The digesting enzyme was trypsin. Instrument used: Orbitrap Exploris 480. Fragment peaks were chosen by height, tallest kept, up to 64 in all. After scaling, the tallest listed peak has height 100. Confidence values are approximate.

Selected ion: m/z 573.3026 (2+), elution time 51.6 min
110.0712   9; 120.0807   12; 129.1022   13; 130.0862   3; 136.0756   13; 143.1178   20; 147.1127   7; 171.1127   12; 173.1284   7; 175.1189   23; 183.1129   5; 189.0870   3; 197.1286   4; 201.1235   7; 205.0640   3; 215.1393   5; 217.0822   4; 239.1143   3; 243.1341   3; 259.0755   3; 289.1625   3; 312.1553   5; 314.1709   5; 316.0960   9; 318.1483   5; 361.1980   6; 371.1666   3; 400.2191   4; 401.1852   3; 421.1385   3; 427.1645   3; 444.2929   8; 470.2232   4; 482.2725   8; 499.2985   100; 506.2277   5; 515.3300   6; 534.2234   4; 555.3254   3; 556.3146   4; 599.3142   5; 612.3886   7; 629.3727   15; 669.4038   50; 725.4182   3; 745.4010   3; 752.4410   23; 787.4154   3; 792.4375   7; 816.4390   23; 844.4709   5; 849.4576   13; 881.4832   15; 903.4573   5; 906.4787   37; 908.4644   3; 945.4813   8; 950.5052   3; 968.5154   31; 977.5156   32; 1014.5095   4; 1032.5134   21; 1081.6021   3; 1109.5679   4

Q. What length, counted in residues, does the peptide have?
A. Number of residues: 10.

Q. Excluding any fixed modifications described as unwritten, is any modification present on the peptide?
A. Modified: yes (oxidation on M4).

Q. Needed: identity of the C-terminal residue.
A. Arginine, i.e. R.

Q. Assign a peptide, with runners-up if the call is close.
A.
- ISEM(+15.99)GLPLNR [0.99]

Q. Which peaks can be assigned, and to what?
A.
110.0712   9 none; 120.0807   12 none; 129.1022   13 none; 130.0862   3 none; 136.0756   13 none; 143.1178   20 internal GL-CO; 147.1127   7 none; 171.1127   12 internal GL; 173.1284   7 a2; 175.1189   23 y1; 183.1129   5 b2-H2O; 189.0870   3 internal SE-CO; 197.1286   4 none; 201.1235   7 b2; 205.0640   3 internal M(+15.99)G; 215.1393   5 none; 217.0822   4 internal SE; 239.1143   3 none; 243.1341   3 none; 259.0755   3 none; 289.1625   3 y2; 312.1553   5 b3-H2O; 314.1709   5 none; 316.0960   9 none; 318.1483   5 internal M(+15.99)GL; 361.1980   6 none; 371.1666   3 none; 400.2191   4 none; 401.1852   3 none; 421.1385   3 internal SEM(+15.99)G; 427.1645   3 none; 444.2929   8 none; 470.2232   4 b5-CH4SO; 482.2725   8 y4-NH3; 499.2985   100 y4; 506.2277   5 a5; 515.3300   6 none; 534.2234   4 b5; 555.3254   3 none; 556.3146   4 none; 599.3142   5 none; 612.3886   7 y5; 629.3727   15 none; 669.4038   50 y6; 725.4182   3 none; 745.4010   3 none; 752.4410   23 y7-CH4SO; 787.4154   3 none; 792.4375   7 none; 816.4390   23 y7; 844.4709   5 none; 849.4576   13 none; 881.4832   15 y8-CH4SO; 903.4573   5 none; 906.4787   37 none; 908.4644   3 none; 945.4813   8 y8; 950.5052   3 none; 968.5154   31 y9-CH4SO; 977.5156   32 none; 1014.5095   4 y9-H2O; 1032.5134   21 y9; 1081.6021   3 none; 1109.5679   4 none

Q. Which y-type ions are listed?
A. y1, y2, y4, y5, y6, y7, y8 and y9.

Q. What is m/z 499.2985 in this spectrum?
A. The peak at m/z 499.2985 is y4: the last 4 residues (PLNR), charge 1+.

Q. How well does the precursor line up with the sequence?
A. That is an error of -0.3 ppm, since the calculated m/z is 573.3028.

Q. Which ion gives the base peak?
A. The peak at m/z 499.2985 is y4: the last 4 residues (PLNR), charge 1+.